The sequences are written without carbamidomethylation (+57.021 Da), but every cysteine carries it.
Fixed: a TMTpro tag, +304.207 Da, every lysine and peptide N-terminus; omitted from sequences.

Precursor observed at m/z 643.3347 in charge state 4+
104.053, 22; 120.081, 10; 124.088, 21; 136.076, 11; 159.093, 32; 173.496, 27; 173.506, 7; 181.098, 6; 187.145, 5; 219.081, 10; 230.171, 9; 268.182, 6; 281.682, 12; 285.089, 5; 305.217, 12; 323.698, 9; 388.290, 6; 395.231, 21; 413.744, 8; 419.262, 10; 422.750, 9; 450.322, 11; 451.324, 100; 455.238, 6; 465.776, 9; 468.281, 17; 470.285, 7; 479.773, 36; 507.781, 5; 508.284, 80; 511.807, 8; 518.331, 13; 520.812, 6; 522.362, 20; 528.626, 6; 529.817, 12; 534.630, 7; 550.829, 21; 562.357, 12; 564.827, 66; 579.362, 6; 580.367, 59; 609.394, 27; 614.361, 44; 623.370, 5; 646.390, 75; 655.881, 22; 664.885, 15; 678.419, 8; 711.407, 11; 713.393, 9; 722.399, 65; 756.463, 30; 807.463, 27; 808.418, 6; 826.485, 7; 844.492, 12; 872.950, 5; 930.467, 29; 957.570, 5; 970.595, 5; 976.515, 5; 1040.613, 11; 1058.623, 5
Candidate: YPIEHGIITN(deam)WDDMEK
Confidence: secure, 98%
PTMs: deamidation on N10 | Chemical formula: C104[13C]14H178N22[15N]4O35S | Calculated monoisotopic mass: 2569.3020 Da | Intensity explained: 43% | Measured neutral mass: 2569.310 Da
Explained peaks: y1 at 451.32 | y2 at 580.37 | y3 at 711.41 | b1 at 468.28 | b3 at 678.42 | b4 at 807.46 | b8++ at 614.36 | b9++ at 664.89 | b10++ at 722.40 | b12++ at 872.95 | b13++ at 930.47 | y2-H2O at 562.36 | y2-H2O++ at 281.68 | y4-H2O at 808.42 | b9-H2O++ at 655.88 | b10-H2O++ at 713.39 | imm. M at 104.05 | imm. Y at 136.08 | imm. W at 159.09 | cleaved tag at 305.22

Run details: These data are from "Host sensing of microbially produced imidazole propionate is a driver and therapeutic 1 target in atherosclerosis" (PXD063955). Source species: Mus musculus. The digesting enzyme was trypsin. These are HCD spectra acquired on Orbitrap Fusion.